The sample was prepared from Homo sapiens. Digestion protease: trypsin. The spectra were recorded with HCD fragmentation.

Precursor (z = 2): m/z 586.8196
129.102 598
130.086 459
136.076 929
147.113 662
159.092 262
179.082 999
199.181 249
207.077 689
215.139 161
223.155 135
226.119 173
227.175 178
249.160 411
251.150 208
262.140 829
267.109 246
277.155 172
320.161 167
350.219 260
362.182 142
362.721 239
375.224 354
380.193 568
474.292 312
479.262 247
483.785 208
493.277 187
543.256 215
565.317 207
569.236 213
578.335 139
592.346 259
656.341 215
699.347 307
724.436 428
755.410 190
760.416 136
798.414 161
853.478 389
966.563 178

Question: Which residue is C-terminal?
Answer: Lysine, i.e. K.

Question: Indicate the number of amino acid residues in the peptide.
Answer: A total of 9 residues.

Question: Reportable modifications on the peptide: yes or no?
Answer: Yes, list carbamylation on the N-terminus.

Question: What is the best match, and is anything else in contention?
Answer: (+43.01)-YLEHLVIDK [99%]

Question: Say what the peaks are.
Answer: a(1) at 179.08 | Imm-Y at 136.08 | y(2) at 262.14 | b(1) at 207.08 | y(1) at 147.11 | y(1)-H2O at 129.10 | LEH internal at 380.19 | y(1)-NH3 at 130.09 | y(6) at 724.44 | y(7) at 853.48 | y(3) at 375.22 | y(4) at 474.29 | b(5) at 699.35 | HLV internal at 350.22 | EHLV internal at 479.26 | EH internal at 267.11 | y(6)^2+ at 362.72 | HL internal at 251.15 | y(8)^2+ at 483.79 | LEHL internal at 493.28 | y(8) at 966.56 | b(2) at 320.16 | b(6) at 798.41 | LEH-H2O internal at 362.18 | HL-CO internal at 223.16

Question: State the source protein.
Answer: Transforming growth factor-beta receptor-associated protein 1 (TGFBRAP1, Q8WUH2), residues 593 to 601.